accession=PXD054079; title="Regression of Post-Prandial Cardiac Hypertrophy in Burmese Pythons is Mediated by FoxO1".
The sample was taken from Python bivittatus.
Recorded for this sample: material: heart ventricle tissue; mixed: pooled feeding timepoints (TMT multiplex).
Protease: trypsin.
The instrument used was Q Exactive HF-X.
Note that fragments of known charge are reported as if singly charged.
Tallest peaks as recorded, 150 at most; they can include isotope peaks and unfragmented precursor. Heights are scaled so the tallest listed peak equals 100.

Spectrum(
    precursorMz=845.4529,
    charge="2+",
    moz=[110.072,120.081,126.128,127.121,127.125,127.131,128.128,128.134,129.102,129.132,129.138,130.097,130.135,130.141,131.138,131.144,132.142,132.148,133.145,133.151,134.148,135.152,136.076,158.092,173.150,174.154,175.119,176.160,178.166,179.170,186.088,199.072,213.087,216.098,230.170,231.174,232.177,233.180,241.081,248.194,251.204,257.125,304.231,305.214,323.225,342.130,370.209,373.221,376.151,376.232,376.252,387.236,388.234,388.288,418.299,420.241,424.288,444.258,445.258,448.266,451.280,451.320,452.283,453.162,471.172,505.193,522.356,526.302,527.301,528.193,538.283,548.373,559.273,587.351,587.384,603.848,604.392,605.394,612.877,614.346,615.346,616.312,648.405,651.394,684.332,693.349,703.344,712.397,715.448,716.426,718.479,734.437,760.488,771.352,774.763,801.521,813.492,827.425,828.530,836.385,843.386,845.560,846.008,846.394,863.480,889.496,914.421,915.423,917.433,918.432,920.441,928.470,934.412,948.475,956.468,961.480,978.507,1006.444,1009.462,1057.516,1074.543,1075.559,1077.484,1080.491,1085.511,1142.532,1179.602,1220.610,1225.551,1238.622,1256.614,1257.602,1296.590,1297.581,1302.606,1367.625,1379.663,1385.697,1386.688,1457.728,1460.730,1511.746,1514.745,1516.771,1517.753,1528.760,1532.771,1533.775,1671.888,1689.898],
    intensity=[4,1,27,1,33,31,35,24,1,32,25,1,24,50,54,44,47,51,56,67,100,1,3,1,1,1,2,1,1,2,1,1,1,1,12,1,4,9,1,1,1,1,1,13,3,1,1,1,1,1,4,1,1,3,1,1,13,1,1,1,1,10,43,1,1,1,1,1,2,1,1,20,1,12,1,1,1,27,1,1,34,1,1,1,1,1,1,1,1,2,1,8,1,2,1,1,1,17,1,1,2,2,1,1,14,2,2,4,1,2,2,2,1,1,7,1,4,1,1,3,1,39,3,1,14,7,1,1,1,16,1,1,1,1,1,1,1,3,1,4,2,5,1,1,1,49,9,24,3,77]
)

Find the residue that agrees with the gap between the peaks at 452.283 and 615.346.
The spacing comes out at 163.063. That corresponds to tyrosine (Y), residue mass 163.063.

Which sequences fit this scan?
[TMTpro]-FYPDEEGPK[TMTpro]
Match probability: 99%

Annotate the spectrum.
120.081 → immonium F
126.128 → tag reporter
127.121 → tag reporter
127.125 → tag reporter
127.131 → tag reporter
128.128 → tag reporter
128.134 → tag reporter
129.132 → tag reporter
129.138 → tag reporter
130.135 → tag reporter
130.141 → tag reporter
131.138 → tag reporter
131.144 → tag reporter
132.142 → tag reporter
132.148 → tag reporter
133.145 → tag reporter
133.151 → tag reporter
134.148 → tag reporter
135.152 → tag reporter
136.076 → immonium Y
213.087 → internal-PD
305.214 → cleaved tag
342.130 → internal-PDE
376.151 → internal-YPD
424.288 → a1
451.320 → y1
452.283 → b1
471.172 → internal-PDEE
505.193 → internal-YPDE
528.193 → internal-PDEEG
538.283 → y7^2
548.373 → y2
587.351 → a2
587.384 → y3-18
605.394 → y3
615.346 → b2
712.397 → b3
716.426 → y4-18
734.437 → y4
827.425 → b4
863.480 → y5
928.470 → a5
956.468 → b5
961.480 → y6-17
978.507 → y6
1057.516 → a6
1075.559 → y7
1085.511 → b6
1142.532 → b7
1220.610 → y8-18
1238.622 → y8
1689.898 → prec

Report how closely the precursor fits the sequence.
By calculation the m/z is 845.4526, which means an error of +0.3 ppm.

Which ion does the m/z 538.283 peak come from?
Peak at m/z 538.283, assigned y7^2: the last 7 residues (PDEEGPK), charge 2+.

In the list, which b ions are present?
b1, b2, b3, b4, b5, b6 and b7.